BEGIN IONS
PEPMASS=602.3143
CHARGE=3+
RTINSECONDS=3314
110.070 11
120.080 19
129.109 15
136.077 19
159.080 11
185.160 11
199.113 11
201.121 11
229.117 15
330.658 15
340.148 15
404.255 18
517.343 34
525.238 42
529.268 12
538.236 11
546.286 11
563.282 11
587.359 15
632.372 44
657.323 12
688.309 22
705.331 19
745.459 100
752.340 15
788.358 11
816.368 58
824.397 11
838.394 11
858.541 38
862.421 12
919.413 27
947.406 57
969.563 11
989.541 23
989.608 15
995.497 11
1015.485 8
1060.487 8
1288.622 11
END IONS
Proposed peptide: (pyro)-QRQEYQMLLDIKTR, 99%
Formula: C78H129N23O24S; Calculated mass: 1803.9302 Da; Precursor mass error: -5.0 ppm; Cleavages seen: 8 of 13; Measured neutral mass: 1803.921 Da; Order not shown by the fragments: Q1-E4, K12-R14
Marked peaks: 404.255 is y(3), 517.343 is y(4), 632.372 is y(5), 745.459 is y(6), 858.541 is y(7), 525.238 is b(4), 688.309 is b(5), 816.368 is b(6), 947.406 is b(7), 1060.487 is b(8), 1288.622 is b(10), 919.413 is a(7), 229.117 is internal-LD, 136.077 is Imm-Y

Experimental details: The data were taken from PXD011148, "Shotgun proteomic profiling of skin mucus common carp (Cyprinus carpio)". Sample species: Cyprinus carpio. Sample details: material: skin mucus; treatment: Ichthyophthirius multifiliis exposure by cohabitation; time: 1 day post-exposure; group: exposed 1 day. Digestion protease: trypsin. The mass spectrometer used for acquisition was TripleTOF 5600.